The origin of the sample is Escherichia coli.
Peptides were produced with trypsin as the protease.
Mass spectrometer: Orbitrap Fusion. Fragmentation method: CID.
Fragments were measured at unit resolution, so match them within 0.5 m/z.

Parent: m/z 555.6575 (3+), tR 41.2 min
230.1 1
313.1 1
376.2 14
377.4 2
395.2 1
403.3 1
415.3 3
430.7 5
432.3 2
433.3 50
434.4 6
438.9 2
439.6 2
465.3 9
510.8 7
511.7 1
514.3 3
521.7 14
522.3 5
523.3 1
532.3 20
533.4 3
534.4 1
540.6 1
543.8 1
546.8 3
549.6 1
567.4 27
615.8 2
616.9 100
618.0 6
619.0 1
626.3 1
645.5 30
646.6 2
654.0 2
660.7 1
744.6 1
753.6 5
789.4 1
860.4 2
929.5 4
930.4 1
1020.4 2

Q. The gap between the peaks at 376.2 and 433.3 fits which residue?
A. The spacing comes out at 57.1. That corresponds to glycine (G), residue mass 57.0.

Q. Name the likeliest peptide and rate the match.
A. (+229.16)-EAPVYAC(+57.02)LVGK(+229.16) (almost certain)

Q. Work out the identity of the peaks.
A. 376.2 y1+, 377.4 y1+ isotope, 415.3 y2-H2O+, 430.7 b6++, 433.3 y2+, 434.4 y2+ isotope, 438.9 y6++, 510.8 b7++, 514.3 y3-H2O+, 532.3 y3+, 533.4 y3+ isotope, 567.4 b8++, 616.9 b9++, 645.5 y4+, 646.6 y4+ isotope, 654.0 y10++, 789.4 b5+, 860.4 b6+, 1020.4 b7+

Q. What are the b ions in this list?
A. b5, b6, b7, b8 and b9.

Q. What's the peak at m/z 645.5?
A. At m/z 645.5: y4+, corresponding to the last 4 residues (LVGK), charge 1+.